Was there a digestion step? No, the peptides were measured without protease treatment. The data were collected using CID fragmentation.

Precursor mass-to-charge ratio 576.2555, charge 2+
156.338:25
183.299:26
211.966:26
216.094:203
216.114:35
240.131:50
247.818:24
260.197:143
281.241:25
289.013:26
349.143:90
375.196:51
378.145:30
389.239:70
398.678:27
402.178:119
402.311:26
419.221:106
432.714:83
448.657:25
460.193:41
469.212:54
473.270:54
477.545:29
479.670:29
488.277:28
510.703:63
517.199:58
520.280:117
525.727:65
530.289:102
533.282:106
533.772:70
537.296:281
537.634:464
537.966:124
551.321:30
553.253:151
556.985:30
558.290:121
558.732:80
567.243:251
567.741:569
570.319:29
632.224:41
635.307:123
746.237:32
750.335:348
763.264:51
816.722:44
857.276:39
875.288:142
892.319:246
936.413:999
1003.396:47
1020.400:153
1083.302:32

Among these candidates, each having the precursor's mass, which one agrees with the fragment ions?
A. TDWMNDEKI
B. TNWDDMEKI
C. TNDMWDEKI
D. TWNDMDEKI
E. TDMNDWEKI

(B)
Matched b and y ions by option: 7 for A, 15 for B, 9 for C, 11 for D and 7 for E.

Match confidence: near certain, 99%
Fragment assignments: 260.197 [y2+]; 389.239 [y3+]; 520.280 [y4+]; 635.307 [y5+]; 750.335 [y6+]; 936.413 [y7+]; 525.727 [y8++]; 216.094 [b2+]; 402.178 [b3+]; 517.199 [b4+]; 632.224 [b5+]; 763.264 [b6+]; 892.319 [b7+]; 1020.400 [b8+]; 510.703 [b8++]; 460.193 [y7-NH3++]; 746.237 [b6-NH3+]; 875.288 [b7-NH3+]; 1003.396 [b8-NH3+]; 567.243 [precursor-H2O++]; 567.741 [precursor-NH3++]